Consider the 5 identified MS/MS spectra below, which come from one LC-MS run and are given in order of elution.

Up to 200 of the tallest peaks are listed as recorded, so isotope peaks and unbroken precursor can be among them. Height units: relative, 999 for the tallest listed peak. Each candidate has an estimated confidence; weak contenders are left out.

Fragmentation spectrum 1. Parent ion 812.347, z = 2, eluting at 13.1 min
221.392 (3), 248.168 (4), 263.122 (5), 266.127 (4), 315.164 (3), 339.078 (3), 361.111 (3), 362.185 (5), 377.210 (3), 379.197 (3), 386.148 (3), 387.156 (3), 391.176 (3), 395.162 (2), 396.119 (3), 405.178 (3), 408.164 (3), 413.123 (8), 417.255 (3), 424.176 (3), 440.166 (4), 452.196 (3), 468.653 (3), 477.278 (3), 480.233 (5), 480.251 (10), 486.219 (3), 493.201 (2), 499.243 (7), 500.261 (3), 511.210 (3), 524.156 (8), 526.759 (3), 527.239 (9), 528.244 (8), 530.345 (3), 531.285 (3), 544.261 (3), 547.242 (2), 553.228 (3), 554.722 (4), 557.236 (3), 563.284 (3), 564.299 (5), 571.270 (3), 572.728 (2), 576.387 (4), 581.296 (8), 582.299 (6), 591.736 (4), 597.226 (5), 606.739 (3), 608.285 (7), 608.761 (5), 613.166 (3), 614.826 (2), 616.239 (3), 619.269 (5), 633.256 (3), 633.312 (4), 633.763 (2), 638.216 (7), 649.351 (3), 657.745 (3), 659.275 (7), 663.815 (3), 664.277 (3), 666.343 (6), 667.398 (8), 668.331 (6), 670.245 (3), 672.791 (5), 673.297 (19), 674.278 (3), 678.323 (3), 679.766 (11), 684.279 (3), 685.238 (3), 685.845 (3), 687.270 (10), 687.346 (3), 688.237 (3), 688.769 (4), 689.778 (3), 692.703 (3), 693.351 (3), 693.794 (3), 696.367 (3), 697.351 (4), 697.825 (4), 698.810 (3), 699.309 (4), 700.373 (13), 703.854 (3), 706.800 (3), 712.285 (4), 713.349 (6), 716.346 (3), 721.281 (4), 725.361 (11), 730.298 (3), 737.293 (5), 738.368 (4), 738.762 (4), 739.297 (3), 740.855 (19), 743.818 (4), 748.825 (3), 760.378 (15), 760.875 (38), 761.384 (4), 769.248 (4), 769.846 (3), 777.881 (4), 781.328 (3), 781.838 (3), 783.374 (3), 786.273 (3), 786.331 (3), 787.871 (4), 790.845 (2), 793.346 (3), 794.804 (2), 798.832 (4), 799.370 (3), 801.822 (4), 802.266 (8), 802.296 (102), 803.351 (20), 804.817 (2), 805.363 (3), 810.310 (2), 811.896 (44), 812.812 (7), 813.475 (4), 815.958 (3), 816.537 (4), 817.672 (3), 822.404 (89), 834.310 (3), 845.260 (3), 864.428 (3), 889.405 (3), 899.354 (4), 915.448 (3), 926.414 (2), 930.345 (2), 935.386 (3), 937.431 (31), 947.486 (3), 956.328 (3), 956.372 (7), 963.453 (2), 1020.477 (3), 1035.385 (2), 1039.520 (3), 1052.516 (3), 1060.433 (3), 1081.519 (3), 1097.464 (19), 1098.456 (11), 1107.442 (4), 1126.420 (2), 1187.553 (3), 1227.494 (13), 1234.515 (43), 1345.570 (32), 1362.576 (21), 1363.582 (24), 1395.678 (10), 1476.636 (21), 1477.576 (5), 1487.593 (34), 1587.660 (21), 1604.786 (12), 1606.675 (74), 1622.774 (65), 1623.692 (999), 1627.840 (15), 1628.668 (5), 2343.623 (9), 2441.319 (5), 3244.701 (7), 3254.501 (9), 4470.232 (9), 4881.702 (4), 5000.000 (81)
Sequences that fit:
1) FHQNC[Carbamidomethyl]DPGSTTMTK (prob. 90%)
Monoisotopic mass: 1622.6817 Da; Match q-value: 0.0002
Fragment matches: [(379.197, "y3"), (480.251, "y4"), (499.243, "a4"), (527.239, "b4"), (563.284, "y5-H2O"), (572.728, "b10^2"), (581.296, "y5"), (659.275, "a5"), (668.331, "y6"), (670.245, "b5-NH3"), (679.766, "b12-H2O^2"), (687.270, "b5"), (688.769, "b12^2"), (730.298, "b13-H2O^2"), (739.297, "b13^2"), (802.296, "b6"), (803.351, "precursor-H2O^2"), (822.404, "y8"), (899.354, "b7"), (937.431, "y9"), (956.372, "b8"), (1097.464, "y10"), (1227.494, "b11-H2O"), (1476.636, "y13"), (1477.576, "b13"), (1623.692, "precursor")]

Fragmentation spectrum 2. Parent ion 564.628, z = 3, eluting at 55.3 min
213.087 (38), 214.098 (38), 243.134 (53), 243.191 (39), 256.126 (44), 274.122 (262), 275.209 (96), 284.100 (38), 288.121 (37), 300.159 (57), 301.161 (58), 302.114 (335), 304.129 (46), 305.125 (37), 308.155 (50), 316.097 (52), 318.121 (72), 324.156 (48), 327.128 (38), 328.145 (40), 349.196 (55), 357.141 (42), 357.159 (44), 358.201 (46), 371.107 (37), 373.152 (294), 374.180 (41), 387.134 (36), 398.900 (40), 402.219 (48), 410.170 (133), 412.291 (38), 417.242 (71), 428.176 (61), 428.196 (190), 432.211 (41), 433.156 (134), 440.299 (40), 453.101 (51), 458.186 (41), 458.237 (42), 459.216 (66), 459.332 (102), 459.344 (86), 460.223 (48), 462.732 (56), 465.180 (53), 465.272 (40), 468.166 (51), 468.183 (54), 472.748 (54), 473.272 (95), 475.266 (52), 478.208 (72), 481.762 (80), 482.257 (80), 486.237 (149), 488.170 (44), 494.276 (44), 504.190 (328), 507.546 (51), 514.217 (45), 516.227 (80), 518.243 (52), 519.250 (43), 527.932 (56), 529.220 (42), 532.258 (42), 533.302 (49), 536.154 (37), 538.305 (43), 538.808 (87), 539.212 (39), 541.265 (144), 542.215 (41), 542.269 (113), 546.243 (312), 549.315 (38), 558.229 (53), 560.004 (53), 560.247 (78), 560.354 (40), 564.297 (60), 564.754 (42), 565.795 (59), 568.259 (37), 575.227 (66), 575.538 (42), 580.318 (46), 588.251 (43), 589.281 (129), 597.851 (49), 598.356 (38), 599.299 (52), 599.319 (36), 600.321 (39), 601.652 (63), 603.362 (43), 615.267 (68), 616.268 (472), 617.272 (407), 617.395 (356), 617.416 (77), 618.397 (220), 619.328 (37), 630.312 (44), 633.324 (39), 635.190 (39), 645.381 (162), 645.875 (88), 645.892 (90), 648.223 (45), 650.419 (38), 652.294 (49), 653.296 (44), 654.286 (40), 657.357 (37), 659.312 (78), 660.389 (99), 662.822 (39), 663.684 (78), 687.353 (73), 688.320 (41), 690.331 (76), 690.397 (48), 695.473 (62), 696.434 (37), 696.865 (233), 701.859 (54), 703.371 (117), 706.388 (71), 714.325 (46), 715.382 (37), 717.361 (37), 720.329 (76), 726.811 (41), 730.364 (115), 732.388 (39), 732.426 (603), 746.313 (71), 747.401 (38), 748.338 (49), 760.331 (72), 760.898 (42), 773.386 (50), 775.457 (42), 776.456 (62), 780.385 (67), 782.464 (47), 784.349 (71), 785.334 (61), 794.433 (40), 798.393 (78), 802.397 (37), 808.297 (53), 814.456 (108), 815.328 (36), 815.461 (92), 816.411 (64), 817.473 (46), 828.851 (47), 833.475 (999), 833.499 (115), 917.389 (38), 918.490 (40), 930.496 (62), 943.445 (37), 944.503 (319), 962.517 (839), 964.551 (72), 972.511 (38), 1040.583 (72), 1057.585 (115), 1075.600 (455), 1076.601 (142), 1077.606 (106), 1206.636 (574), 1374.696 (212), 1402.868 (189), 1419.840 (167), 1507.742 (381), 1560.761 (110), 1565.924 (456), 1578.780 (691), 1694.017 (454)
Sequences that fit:
1) IADWMLETDGTALKK (prob. 99%)
Monoisotopic mass: 1690.8600 Da; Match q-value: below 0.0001
Fragment matches: [(243.134, "int LE"), (274.122, "int DW-CO"), (275.209, "y2"), (300.159, "b3"), (302.114, "int DW"), (358.201, "y7-NH3^2"), (373.152, "int ADW"), (417.242, "y8^2"), (433.156, "int DWM"), (459.332, "y4"), (472.748, "y9-H2O^2"), (481.762, "y9^2"), (486.237, "b4"), (504.190, "int ADWM"), (538.305, "y10^2"), (546.243, "int DWML"), (617.395, "y6"), (618.397, "y6 13C"), (696.865, "y12^2"), (730.364, "b6"), (732.426, "y7"), (773.386, "b14^2"), (833.475, "y8"), (944.503, "y9-H2O"), (962.517, "y9"), (1057.585, "y10-H2O"), (1075.600, "y10"), (1076.601, "y10 13C"), (1077.606, "y10 13C2"), (1206.636, "y11"), (1374.696, "y12-H2O"), (1507.742, "y13"), (1560.761, "y14-H2O"), (1578.780, "y14")]

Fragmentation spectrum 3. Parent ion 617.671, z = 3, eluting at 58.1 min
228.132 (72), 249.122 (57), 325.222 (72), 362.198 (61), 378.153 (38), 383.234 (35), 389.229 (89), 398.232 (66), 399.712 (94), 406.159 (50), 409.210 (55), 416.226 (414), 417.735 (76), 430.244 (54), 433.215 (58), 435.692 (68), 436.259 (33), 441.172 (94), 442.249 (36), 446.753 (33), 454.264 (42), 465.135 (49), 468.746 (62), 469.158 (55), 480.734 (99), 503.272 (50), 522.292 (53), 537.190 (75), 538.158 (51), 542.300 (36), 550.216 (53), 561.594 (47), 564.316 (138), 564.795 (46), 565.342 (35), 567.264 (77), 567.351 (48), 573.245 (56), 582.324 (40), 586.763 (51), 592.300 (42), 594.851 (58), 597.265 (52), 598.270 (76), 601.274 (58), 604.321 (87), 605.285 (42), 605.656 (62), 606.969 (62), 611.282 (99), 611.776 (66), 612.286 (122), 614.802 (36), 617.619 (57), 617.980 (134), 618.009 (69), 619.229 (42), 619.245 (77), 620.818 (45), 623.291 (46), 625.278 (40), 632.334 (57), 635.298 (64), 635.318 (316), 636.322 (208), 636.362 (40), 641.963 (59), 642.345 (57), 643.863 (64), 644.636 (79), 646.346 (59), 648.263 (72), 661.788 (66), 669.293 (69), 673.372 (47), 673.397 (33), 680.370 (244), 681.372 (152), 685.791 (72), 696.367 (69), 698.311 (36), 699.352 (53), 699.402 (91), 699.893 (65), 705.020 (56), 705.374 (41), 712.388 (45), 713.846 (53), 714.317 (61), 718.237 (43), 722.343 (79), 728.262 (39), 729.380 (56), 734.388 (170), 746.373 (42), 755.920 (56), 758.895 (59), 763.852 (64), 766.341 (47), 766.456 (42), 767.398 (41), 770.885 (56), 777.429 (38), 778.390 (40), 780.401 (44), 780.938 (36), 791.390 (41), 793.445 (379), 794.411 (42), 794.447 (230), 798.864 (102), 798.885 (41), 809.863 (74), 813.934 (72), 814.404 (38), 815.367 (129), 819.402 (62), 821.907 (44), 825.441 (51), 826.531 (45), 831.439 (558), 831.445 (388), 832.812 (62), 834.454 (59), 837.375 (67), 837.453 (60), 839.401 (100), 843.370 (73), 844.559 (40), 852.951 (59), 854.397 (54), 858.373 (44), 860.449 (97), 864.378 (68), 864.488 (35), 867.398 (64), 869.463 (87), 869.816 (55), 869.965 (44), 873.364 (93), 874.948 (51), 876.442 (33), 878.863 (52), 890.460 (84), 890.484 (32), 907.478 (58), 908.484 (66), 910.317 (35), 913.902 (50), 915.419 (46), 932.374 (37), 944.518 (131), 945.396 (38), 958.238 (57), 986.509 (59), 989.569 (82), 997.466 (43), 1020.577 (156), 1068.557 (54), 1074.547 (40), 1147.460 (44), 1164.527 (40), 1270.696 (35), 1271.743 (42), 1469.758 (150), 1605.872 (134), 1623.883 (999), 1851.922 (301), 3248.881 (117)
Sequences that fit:
1) INPEKPIDLPVLC[Carbamidomethyl]NTK (prob. 99%)
Monoisotopic mass: 1849.9972 Da; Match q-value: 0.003
Fragment matches: [(228.132, "b2"), (362.198, "y3"), (416.226, "y7^2"), (454.264, "int KPID"), (564.316, "b5-H2O"), (582.324, "b5"), (635.318, "y5"), (636.322, "y5 13C"), (699.402, "y12^2"), (734.388, "y6"), (814.404, "y7-NH3"), (831.439, "y7"), (852.951, "b15^2"), (860.449, "y15-H2O^2"), (869.463, "y15^2"), (869.965, "y15^2 13C"), (890.460, "b8-NH3"), (907.478, "b8"), (908.484, "b8 13C"), (944.518, "y8"), (1020.577, "b9"), (1605.872, "y14-H2O"), (1623.883, "y14")]

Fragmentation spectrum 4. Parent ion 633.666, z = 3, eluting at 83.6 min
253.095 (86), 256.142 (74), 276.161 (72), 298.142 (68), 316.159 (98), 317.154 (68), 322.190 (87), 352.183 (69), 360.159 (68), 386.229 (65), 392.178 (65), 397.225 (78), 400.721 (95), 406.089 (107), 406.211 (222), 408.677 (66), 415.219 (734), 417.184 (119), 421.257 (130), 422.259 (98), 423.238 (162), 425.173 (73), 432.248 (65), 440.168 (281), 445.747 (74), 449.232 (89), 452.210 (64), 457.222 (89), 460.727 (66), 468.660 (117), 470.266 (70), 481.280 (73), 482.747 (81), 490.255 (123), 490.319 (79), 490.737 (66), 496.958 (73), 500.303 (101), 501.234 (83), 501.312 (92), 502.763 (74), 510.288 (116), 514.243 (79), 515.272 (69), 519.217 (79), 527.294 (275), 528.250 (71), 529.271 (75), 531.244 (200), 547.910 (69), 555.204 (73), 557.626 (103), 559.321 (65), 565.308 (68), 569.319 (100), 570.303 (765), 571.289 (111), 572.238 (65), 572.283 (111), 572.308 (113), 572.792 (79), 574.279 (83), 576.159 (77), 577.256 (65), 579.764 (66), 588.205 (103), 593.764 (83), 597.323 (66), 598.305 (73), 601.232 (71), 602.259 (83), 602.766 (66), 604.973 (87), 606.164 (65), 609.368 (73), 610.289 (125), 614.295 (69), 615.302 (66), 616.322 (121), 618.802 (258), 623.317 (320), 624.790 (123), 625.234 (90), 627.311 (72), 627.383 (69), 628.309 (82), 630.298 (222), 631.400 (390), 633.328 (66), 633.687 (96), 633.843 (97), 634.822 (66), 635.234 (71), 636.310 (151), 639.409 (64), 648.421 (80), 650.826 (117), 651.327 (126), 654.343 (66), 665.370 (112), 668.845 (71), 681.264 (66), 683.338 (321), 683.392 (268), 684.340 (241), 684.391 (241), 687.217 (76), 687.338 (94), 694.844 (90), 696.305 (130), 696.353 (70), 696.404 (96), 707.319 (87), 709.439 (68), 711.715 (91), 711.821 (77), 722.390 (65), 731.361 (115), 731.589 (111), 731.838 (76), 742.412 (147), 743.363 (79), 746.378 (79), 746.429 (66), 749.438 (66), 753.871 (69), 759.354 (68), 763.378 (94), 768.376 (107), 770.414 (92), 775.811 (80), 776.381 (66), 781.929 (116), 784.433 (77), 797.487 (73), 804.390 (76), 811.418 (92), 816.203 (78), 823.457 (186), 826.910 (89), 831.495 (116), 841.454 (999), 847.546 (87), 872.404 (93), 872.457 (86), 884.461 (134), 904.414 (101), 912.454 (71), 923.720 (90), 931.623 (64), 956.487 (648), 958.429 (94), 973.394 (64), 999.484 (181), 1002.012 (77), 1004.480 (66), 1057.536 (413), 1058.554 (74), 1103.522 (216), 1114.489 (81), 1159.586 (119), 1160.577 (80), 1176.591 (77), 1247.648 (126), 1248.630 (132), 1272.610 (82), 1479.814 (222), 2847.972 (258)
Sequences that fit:
1) VISDIVNTTEGSLFTFR (prob. 99%)
Monoisotopic mass: 1897.9785 Da; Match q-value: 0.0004
Fragment matches: [(322.190, "y2"), (406.211, "y3-NH3"), (415.219, "b4"), (423.238, "y3"), (510.288, "b5-H2O"), (529.271, "y9^2"), (570.303, "y4"), (571.289, "y10-NH3^2"), (609.368, "b6-H2O"), (627.383, "b6"), (628.309, "y11-NH3^2"), (665.370, "y5-H2O"), (683.392, "y5"), (684.391, "y5 13C"), (770.414, "y6"), (956.487, "y8"), (1057.536, "y9"), (1272.610, "y11")]

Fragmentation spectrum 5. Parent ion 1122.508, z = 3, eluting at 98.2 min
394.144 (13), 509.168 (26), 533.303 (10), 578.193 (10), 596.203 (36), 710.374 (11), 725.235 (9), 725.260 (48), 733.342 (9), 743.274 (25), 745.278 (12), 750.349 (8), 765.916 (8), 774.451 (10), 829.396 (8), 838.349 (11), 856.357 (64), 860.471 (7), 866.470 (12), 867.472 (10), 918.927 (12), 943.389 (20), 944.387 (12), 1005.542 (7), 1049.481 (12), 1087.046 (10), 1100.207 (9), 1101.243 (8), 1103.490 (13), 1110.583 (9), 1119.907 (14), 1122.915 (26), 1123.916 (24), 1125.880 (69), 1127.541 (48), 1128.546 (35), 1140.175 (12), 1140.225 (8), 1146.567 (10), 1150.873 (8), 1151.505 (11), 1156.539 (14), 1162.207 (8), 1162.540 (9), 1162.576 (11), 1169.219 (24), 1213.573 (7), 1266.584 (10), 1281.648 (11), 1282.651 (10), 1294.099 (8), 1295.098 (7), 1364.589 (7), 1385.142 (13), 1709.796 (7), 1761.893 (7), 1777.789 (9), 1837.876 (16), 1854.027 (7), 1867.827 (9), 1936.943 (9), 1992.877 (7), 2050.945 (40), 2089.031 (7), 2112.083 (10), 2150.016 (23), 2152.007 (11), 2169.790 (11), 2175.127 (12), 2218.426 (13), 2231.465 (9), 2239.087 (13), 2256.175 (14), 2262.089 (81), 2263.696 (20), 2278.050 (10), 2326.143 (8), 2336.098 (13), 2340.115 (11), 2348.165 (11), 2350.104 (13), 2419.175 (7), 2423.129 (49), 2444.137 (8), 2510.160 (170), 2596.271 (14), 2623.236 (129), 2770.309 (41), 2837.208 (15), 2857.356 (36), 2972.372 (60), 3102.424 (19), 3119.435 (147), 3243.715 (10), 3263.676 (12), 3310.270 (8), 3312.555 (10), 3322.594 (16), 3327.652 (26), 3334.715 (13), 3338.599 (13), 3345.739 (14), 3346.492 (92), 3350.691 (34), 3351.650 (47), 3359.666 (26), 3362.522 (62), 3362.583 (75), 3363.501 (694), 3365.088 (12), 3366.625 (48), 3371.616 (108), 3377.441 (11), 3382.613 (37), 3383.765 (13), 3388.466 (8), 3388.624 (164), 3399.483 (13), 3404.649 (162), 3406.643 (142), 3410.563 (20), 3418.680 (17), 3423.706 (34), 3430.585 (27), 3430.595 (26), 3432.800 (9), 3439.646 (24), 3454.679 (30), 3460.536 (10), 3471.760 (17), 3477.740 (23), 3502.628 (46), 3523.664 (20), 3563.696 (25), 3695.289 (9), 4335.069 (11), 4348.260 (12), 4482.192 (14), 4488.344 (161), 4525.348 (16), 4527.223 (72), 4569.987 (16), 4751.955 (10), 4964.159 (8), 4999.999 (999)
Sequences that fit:
1) DMFDSFISC[Carbamidomethyl]IVDVESEDKC[Carbamidomethyl]VENLC[Carbamidomethyl]QVVK (prob. 90%)
Monoisotopic mass: 3364.4972 Da; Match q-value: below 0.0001
Fragment matches: [(394.144, "b3"), (509.168, "b4"), (578.193, "b5-H2O"), (596.203, "b5"), (725.260, "b6-H2O"), (743.274, "b6"), (838.349, "b7-H2O"), (856.357, "b7"), (860.471, "y7"), (918.927, "y15^2"), (943.389, "b8"), (944.387, "b8 13C"), (2050.945, "y17"), (2150.016, "y18"), (2423.129, "y20"), (2510.160, "y21"), (2623.236, "y22"), (2770.309, "y23"), (2857.356, "y24"), (2972.372, "y25"), (3102.424, "y26-NH3"), (3119.435, "y26")]

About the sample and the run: The sample derives from Adineta vaga. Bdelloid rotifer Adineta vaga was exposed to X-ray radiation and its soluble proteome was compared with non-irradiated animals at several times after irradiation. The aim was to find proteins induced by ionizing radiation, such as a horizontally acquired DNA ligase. Experimental condition: material: whole animal soluble protein extract. Cleaved with trypsin. These spectra were measured on timsTOF Pro.